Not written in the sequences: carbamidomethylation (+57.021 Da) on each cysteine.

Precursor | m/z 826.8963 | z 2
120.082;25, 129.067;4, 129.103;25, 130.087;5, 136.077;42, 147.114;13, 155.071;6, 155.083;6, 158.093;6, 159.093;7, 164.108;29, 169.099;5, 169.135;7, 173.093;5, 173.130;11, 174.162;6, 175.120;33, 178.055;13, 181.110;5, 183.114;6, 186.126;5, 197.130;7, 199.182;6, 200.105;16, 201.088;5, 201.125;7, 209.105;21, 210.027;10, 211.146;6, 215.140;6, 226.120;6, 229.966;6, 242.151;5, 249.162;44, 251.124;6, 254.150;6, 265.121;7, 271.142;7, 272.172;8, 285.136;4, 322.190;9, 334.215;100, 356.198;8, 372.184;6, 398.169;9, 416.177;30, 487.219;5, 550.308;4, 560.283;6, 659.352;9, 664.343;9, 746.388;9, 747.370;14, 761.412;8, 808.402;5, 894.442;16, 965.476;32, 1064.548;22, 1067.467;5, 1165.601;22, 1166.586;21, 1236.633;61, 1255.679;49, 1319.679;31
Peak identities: 120.08 is immonium F, 158.09 is y1-NH3, 175.12 is y1, 251.12 is a2, 322.19 is y2, 398.17 is b3-H2O, 416.18 is b3, 487.22 is b4, 550.31 is y4, 664.34 is y5, 894.44 is y7, 965.48 is y8, 1064.55 is y9, 1165.60 is y10, 1236.63 is y11
Sequence: MFHATVATENEVFR via the M+1 peak
ID confidence: 90%
PTMs: none
Molecular formula: C73H110N20O22S
Calculated monoisotopic mass: 1650.7824 Da
Intensity explained: 31%
Bonds covered: 9 of 13
Neutral mass: 1651.778 Da (M+1 peak)
Stretches of unproven order: M1-H3, T8-E9, E11-V12

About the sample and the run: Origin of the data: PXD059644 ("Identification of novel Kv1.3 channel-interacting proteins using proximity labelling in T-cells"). The sample originates from Homo sapiens. Proximity-labelling proteomics to find proteins interacting with the Kv1.3 potassium channel in Jurkat T cells. TurboID was fused to the N or C terminus of Kv1.3, or to a C-terminal fusion lacking the PDZ-binding motif, and stably expressed. Biotinylated proteins (streptavidin pull-down) and whole-cell proteomes were compared with untransduced control cells (n=3 per group). Sample conditions: strain: Jurkat clone E6-1; material: cells; medium: RPMI-1640 with 10% FBS. Proteolysis was carried out with trypsin. These spectra were measured on Q Exactive. Charge deconvolution was applied to those fragments whose charge was readable.